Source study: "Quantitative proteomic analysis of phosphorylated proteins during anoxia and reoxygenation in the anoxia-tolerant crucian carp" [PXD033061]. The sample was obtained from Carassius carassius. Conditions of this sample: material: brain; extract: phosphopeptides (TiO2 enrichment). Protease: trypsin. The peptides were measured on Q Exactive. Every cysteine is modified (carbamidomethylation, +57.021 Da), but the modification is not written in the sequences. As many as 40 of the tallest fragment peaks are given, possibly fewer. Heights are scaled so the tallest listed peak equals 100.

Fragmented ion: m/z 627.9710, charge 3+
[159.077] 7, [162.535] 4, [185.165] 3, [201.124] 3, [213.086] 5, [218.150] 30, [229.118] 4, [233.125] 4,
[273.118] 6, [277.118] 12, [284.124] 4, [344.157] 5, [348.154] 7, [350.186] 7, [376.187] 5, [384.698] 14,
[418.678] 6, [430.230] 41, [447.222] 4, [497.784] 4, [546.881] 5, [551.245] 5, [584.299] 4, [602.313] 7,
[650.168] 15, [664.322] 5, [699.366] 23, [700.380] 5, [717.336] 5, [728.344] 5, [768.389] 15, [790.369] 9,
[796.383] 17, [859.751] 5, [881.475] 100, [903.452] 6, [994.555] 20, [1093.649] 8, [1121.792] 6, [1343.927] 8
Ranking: {"ASGQAFEVILS[+79.9663]PTAPDAK": "99%"}
Modified residues: phosphorylation on S11
Chemical formula: C80H129N20O30P
Bonds covered: 8 of 17
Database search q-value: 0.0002
Measured neutral mass: 1880.891 Da
Order not fixed by the main ion series: A1-S2, G3-Q4, A5-V8, L10-S11, T13-A14, P15-D16, A17-K18
Explained peaks: 881.475 -> y9-H3PO4, 430.230 -> y4, 218.150 -> y2, 699.366 -> y7, 994.555 -> y10-H3PO4, 768.389 -> y8-H3PO4, 384.698 -> y8-H3PO4^2+, 277.118 -> internal FE, 790.369 -> b8, 348.154 -> internal AFE, 350.186 -> y7^2+, 602.313 -> y6, 159.077 -> b2, 903.452 -> b9, 273.118 -> internal SGQ, 344.157 -> b4, 376.187 -> internal FEV, 213.086 -> internal PD, 584.299 -> y6-H2O, 284.124 -> internal APD, 229.118 -> internal EV, 497.784 -> y10-H3PO4^2+, 447.222 -> internal AFEV, 201.124 -> y2-NH3